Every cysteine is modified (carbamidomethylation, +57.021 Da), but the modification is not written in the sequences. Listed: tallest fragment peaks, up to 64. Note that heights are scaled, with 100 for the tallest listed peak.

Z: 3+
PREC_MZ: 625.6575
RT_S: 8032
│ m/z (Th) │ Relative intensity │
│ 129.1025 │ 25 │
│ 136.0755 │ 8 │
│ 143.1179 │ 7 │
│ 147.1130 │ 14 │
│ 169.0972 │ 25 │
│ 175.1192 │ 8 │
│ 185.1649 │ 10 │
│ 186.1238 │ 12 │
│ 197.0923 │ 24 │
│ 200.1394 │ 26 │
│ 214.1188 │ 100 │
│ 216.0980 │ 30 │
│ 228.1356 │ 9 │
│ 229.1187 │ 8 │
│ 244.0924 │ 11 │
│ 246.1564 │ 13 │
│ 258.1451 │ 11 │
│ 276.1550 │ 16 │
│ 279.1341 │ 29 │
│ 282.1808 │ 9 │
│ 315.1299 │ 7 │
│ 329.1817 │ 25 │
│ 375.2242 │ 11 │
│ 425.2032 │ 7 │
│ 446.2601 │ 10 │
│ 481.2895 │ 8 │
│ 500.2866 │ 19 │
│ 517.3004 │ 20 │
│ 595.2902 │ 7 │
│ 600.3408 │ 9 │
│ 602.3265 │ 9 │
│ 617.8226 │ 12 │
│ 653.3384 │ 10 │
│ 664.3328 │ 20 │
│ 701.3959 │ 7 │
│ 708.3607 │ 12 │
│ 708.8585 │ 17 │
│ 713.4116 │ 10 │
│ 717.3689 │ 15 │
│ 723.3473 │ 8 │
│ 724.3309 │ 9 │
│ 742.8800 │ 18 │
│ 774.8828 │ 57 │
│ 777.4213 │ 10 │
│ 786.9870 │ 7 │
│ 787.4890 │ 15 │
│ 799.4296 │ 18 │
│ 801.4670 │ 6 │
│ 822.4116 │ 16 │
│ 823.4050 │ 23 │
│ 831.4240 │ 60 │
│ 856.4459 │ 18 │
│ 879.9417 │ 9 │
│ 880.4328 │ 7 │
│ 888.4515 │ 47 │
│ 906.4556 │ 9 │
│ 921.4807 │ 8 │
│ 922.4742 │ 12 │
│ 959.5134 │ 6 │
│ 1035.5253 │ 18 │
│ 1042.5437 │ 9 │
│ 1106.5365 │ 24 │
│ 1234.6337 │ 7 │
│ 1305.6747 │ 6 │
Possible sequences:
* VNIDQAKAEELM[+15.9949]AAVEK (confident, 99%)
Calculated monoisotopic mass: 1873.9455 Da; Error: +2.7 ppm; Bonds covered: 15 of 16; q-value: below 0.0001; Measured neutral mass: 1873.951 Da
Peak annotations: 129.10 [y1-H2O]; 147.11 [y1]; 186.12 [a2]; 197.09 [b2-NH3]; 200.14 [AK internal]; 214.12 [b2]; 216.10 [DQ-CO internal]; 228.14 [NI internal]; 229.12 [ID internal]; 244.09 [DQ internal]; 258.15 [y2-H2O]; 276.16 [y2]; 315.13 [DQA internal]; 329.18 [KAE internal]; 375.22 [y3]; 425.20 [b4-NH3]; 446.26 [y4]; 517.30 [y5]; 617.82 [y11(2+)]; 653.34 [y12(2+)]; 664.33 [y6]; 708.36 [y13-H2O(2+)]; 708.86 [y13-NH3(2+)]; 717.37 [y13(2+)]; 742.88 [y14-CH4SO(2+)]; 774.88 [y14(2+)]; 777.42 [y7]; 799.43 [y15-CH4SO(2+)]; 822.41 [y15-H2O(2+)]; 831.42 [y15(2+)]; 856.45 [y16-CH4SO(2+)]; 879.94 [y16-NH3(2+)]; 888.45 [y16(2+)]; 906.46 [y8]; 1042.54 [y10-CH4SO]; 1106.54 [y10]; 1234.63 [y11]; 1305.67 [y12]

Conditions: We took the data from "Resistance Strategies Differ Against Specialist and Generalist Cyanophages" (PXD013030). The sample: organism: Synechococcus; treatment: cyanophage infection. The peptides come from proteins digested with trypsin. How were the spectra acquired? On Q Exactive, using HCD.